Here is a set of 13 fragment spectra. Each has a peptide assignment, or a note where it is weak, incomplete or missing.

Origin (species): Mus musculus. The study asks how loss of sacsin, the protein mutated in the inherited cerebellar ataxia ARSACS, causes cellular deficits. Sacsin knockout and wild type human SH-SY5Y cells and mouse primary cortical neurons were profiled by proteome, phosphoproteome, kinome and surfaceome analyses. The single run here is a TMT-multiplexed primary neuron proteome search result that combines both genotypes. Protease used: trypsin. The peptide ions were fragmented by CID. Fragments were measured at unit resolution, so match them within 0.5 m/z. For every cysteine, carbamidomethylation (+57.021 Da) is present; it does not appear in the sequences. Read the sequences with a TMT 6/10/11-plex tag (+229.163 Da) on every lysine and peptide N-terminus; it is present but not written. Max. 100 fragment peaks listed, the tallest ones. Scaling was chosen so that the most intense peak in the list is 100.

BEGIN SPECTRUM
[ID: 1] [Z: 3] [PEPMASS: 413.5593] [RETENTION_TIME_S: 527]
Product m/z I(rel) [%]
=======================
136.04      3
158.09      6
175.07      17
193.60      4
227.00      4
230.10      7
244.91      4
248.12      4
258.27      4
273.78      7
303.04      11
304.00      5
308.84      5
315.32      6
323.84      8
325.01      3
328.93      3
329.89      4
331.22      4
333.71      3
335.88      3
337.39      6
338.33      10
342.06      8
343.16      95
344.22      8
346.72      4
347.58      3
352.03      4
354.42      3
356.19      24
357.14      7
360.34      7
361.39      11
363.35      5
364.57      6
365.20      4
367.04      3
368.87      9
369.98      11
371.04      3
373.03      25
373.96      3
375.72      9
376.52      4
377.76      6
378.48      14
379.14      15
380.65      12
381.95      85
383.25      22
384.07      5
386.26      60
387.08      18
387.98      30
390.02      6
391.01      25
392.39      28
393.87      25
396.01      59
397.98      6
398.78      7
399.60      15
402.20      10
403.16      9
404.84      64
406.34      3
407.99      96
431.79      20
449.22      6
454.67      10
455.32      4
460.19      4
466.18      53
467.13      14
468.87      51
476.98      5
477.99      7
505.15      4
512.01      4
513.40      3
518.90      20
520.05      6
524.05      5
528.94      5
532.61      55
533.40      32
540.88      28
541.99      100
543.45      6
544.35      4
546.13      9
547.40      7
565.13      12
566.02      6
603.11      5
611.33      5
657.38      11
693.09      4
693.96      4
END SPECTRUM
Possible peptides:
* RCQVYQR (confidence 65%)
Matched peaks:
136.04 → imm(Y)
175.07 → y(1)
303.04 → y(2)
386.26 → b(1)
387.08 → b(1) 13C
466.18 → y(3)
467.13 → y(3) 13C
468.87 → b(5)++
532.61 → b(6)++
546.13 → b(2)
565.13 → y(4)
566.02 → y(4) 13C
657.38 → b(3)-NH3

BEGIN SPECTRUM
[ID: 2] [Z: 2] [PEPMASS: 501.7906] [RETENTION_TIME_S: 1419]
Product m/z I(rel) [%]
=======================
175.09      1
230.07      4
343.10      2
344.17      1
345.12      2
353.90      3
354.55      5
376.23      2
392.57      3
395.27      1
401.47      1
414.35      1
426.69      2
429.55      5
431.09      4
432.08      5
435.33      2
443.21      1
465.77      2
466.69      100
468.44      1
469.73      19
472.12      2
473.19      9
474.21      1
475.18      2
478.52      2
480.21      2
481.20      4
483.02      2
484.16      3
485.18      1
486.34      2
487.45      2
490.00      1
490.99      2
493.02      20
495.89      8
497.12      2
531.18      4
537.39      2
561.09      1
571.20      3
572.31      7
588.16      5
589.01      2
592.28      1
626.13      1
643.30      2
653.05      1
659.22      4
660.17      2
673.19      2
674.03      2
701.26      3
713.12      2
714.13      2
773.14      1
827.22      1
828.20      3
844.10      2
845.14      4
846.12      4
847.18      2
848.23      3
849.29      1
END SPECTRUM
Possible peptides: no peptide assigned

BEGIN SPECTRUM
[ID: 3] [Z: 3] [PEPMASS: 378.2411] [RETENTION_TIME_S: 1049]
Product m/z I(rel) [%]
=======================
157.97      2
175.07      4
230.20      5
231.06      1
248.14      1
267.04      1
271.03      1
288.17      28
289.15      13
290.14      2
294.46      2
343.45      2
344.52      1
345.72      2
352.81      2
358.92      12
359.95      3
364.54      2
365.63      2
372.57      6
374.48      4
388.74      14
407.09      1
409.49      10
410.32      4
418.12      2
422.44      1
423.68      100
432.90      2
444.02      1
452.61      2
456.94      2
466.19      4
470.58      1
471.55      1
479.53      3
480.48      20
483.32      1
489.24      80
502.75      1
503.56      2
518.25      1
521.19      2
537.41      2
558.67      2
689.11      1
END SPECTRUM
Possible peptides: no reliable match

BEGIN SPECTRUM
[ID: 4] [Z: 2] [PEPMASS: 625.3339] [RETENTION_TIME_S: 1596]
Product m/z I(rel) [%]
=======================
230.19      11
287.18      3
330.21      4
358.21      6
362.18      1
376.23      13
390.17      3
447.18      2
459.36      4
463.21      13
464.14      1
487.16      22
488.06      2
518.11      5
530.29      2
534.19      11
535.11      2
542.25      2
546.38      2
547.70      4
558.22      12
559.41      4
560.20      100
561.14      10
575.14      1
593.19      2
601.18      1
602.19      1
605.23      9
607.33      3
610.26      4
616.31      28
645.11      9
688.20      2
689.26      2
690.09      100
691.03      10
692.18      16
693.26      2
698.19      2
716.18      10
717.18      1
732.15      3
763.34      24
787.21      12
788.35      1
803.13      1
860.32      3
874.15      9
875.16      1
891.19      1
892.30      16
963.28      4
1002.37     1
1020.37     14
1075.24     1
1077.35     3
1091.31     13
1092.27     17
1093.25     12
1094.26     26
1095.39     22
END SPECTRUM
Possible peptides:
* CGAGDPSK (confidence 85%)
Mods: only the fixed ones
Share of listed intensity explained: 50%
Bond coverage: 5 of 7
Matched peaks:
376.23 → y(1)
390.17 → b(1)
463.21 → y(2)
464.14 → y(2) 13C
518.11 → b(3)
560.20 → y(3)
561.14 → y(3) 13C
616.31 → prec-H2O++
690.09 → b(5)
691.03 → b(5) 13C
732.15 → y(5)
787.21 → b(6)
788.35 → b(6) 13C
860.32 → y(7)
874.15 → b(7)
875.16 → b(7) 13C

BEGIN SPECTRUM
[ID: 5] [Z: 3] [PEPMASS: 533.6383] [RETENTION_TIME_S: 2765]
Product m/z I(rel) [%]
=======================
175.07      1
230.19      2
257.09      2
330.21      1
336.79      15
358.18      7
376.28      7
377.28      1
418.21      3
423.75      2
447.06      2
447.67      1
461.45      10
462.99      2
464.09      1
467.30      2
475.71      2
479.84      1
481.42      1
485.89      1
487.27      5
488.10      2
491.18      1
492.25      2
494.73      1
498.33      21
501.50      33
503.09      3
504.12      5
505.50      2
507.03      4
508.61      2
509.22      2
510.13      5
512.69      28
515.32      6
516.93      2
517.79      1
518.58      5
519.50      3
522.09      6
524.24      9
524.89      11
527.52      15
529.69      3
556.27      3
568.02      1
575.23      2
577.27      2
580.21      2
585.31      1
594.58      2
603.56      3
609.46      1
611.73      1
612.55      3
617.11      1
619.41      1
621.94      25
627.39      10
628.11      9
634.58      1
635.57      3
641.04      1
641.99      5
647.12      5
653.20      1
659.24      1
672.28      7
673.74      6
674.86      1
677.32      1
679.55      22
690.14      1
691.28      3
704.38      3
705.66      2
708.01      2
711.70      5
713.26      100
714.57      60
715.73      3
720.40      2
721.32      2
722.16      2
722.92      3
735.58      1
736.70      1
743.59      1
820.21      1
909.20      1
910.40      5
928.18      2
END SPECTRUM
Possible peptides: no peptide assigned

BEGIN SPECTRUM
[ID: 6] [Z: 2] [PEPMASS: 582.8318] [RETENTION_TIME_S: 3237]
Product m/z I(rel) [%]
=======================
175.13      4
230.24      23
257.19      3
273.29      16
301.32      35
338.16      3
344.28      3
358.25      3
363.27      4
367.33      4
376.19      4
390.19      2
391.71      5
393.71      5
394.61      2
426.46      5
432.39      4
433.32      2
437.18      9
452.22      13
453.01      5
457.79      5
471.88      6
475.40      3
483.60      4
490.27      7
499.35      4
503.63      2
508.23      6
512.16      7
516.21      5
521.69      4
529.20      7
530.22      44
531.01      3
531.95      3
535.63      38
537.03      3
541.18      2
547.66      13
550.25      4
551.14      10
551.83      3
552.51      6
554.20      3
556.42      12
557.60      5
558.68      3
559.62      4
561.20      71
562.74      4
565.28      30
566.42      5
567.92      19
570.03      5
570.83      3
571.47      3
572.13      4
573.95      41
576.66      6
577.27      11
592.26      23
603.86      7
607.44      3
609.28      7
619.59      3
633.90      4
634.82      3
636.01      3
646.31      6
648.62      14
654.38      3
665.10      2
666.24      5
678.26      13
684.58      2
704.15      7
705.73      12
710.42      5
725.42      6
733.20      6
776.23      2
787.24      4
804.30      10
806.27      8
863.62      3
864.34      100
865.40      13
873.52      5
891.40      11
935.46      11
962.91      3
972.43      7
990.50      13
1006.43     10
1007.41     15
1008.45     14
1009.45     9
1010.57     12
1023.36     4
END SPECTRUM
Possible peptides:
* APTFSASVR (confidence 70%)
Matched peaks:
175.13 → y(1)
273.29 → a(1)
301.32 → b(1)
499.35 → b(3)
573.95 → prec-H2O++
646.31 → b(4)
666.24 → y(6)
804.30 → b(6)
864.34 → y(8)
865.40 → y(8) 13C
891.40 → b(7)
972.43 → b(8)-H2O
990.50 → b(8)

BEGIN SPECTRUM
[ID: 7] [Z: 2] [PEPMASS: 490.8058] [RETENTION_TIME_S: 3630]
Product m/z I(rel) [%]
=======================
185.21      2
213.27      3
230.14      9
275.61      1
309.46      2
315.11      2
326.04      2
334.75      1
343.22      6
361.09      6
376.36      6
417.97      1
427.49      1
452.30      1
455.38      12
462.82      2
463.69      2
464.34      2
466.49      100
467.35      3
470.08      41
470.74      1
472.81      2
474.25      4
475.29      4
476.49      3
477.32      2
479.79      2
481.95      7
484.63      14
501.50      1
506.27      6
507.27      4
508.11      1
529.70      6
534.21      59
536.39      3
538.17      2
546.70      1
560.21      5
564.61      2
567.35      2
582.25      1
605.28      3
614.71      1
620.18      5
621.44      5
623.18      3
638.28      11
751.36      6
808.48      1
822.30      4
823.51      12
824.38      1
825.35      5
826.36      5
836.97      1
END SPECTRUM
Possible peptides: unknown

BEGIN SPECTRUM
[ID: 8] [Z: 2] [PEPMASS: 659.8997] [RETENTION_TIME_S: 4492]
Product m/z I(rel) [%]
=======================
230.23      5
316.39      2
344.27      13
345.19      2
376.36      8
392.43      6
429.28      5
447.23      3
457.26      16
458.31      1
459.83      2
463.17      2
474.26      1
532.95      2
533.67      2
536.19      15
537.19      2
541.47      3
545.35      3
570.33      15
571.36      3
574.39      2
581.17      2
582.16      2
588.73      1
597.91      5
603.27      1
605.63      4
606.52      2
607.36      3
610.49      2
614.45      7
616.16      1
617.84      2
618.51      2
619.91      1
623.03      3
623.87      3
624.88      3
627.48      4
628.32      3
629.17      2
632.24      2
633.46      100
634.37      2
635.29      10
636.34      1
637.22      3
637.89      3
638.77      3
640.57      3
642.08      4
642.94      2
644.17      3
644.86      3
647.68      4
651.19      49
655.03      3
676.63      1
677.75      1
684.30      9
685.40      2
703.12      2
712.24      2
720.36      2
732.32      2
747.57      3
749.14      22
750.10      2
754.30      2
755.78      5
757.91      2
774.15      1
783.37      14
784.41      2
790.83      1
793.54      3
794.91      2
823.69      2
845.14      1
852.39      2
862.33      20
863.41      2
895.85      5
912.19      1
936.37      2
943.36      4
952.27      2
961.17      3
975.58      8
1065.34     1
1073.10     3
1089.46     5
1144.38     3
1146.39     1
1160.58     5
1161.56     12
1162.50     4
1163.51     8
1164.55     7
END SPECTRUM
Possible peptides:
* NILNVCK (confidence 90%)
Mods: only the fixed ones
Share of listed intensity explained: 41%
Bond coverage: 6 of 6
Matched peaks:
344.27 → b(1)
376.36 → y(1)
429.28 → a(2)
457.26 → b(2)
458.31 → b(2) 13C
536.19 → y(2)
537.19 → y(2) 13C
570.33 → b(3)
571.36 → b(3) 13C
635.29 → y(3)
636.34 → y(3) 13C
651.19 → prec-H2O++
684.30 → b(4)
685.40 → b(4) 13C
749.14 → y(4)
750.10 → y(4) 13C
783.37 → b(5)
784.41 → b(5) 13C
862.33 → y(5)
863.41 → y(5) 13C
943.36 → b(6)
975.58 → y(6)

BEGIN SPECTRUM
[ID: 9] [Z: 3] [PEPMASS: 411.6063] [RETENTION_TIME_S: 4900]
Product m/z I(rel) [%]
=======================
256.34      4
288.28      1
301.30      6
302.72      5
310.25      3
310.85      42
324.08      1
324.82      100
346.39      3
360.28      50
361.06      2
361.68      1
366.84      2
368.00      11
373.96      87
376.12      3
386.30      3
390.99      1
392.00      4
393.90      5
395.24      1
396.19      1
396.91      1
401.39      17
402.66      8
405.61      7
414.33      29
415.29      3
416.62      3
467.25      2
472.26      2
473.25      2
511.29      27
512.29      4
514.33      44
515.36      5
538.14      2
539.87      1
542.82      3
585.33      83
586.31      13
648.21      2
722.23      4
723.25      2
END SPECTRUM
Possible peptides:
* ALVYRLLR (confidence 50%)
Matched peaks:
301.30 → b(1)
386.30 → a(2)
401.39 → y(3)
414.33 → b(2)
415.29 → b(2) 13C

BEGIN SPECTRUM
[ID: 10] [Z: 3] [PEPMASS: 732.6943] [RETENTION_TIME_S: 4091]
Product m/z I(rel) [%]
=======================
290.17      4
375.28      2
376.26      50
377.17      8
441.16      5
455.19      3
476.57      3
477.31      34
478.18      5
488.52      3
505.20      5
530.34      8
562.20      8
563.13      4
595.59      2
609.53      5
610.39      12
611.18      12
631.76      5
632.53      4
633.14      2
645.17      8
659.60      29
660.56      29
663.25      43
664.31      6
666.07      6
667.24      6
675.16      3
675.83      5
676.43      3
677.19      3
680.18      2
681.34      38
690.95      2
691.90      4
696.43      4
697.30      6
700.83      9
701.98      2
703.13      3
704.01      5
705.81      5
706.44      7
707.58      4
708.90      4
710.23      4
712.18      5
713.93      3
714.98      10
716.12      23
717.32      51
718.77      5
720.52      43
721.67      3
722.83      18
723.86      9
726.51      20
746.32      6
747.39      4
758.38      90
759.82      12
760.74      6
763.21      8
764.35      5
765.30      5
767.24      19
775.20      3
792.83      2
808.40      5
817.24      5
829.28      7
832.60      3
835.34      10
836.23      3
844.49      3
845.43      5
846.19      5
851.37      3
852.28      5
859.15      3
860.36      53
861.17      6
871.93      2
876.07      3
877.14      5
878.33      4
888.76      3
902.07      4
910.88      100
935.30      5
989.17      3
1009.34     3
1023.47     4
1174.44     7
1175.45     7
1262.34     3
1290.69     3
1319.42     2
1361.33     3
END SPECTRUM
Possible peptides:
* SDAYYCTGDVTAWTK (confidence 90%)
Mods: only the fixed ones
Share of listed intensity explained: 51%
Bond coverage: 6 of 14
Matched peaks:
376.26 → y(1)
377.17 → y(1) 13C
477.31 → y(2)
478.18 → y(2) 13C
663.25 → y(3)
664.31 → y(3) 13C
681.34 → b(10)++
717.32 → y(4)-NH3
722.83 → b(11)-H2O++
758.38 → b(12)-H2O++
767.24 → b(12)++
829.28 → b(5)
835.34 → y(5)
836.23 → y(5) 13C
860.36 → b(13)++
910.88 → b(14)++
1262.34 → b(9)

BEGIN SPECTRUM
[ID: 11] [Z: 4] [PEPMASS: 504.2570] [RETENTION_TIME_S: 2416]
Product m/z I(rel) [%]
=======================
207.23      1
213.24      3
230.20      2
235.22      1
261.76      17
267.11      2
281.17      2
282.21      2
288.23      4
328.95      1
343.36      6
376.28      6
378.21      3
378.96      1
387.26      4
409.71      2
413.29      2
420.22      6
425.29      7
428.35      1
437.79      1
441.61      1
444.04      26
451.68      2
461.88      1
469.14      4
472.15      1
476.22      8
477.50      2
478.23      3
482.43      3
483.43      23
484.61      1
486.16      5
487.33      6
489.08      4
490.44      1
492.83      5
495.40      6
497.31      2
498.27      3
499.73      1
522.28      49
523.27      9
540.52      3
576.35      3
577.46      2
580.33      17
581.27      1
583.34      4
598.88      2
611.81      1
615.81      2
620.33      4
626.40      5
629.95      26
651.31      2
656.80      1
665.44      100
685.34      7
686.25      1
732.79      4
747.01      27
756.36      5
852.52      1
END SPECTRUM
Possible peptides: no reliable match

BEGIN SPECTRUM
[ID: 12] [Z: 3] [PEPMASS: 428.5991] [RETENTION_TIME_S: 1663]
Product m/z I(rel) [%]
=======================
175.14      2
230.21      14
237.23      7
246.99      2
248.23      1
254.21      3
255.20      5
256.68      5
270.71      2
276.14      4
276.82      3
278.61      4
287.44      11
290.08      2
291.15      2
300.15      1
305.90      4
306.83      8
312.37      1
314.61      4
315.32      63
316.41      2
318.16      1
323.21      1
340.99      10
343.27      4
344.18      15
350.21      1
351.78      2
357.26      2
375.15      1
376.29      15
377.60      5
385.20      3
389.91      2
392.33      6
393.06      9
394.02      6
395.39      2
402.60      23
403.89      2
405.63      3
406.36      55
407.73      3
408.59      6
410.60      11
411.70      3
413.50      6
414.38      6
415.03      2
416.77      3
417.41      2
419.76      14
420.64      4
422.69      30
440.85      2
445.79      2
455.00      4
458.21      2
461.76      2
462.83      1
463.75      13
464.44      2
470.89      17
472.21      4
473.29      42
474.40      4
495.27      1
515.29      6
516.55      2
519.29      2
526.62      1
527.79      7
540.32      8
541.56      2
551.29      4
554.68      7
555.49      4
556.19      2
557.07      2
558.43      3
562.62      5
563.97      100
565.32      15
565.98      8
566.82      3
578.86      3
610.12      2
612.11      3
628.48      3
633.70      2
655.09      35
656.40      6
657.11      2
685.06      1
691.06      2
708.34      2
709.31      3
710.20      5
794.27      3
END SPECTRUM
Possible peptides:
* NPVDRPK (confidence 75%)
Matched peaks:
315.32 → y(3)++
344.18 → b(1)
376.29 → y(1)
406.36 → b(5)++
470.89 → y(6)++
473.29 → y(2)
474.40 → y(2) 13C
540.32 → b(3)

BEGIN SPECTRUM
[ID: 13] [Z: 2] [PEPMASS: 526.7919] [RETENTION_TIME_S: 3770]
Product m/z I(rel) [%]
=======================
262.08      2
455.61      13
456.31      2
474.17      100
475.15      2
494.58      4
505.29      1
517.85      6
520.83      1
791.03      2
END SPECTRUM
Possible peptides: unassigned